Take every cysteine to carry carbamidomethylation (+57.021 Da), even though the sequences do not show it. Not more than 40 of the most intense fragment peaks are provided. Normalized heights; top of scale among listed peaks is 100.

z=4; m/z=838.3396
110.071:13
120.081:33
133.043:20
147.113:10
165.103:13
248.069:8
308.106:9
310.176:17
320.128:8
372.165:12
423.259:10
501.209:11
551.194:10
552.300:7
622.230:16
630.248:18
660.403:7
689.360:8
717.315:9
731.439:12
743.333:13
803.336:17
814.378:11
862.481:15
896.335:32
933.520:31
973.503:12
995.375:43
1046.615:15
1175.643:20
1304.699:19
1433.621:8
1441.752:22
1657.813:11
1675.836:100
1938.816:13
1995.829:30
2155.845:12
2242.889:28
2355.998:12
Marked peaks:
m/z 147.113: y1 +K
m/z 310.176: y2 +Y
m/z 423.259: y3 +L
m/z 552.300: y4 +E
m/z 689.360: y5 +H
m/z 973.503: y7 +HF
m/z 1433.621: y11
m/z 717.315: y11++
m/z 803.336: y13++ +GD
m/z 1938.816: y16 +FDA
m/z 1995.829: y17 +G
m/z 2155.845: y18 +C
m/z 2242.889: y19 +S
m/z 2355.998: y20 +L
m/z 308.106: b2 +FC
m/z 551.194: b4 +DQ
m/z 622.230: b5 +A
m/z 995.375: b8 +CNV
m/z 248.069: int. SC
m/z 110.071: imm(H)
m/z 120.081: imm(F)
m/z 133.043: imm(C(cam))
Match: FCDQACNVLSCGFDAGDCGQDHFHELYK [99%]
PTMs: only the fixed ones
Molecular formula: C141H200N40O48S4
Error: -0.9 ppm
Share of listed intensity explained: 48%
Taxon: Homo sapiens
Observed mass: 3349.329 Da
Order not shown by the fragments: F1-C2, D3-Q4, C6-V8, F13-A15, G16-D17, C18-D21, H22-F23

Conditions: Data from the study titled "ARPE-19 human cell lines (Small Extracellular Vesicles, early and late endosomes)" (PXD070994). The sample comes from Homo sapiens. Conditions of this sample: strain: ARPE-19; material: late endosomes; genotype: wild type. The sample was digested using trypsin. What were the spectra measured on? Q Exactive HF.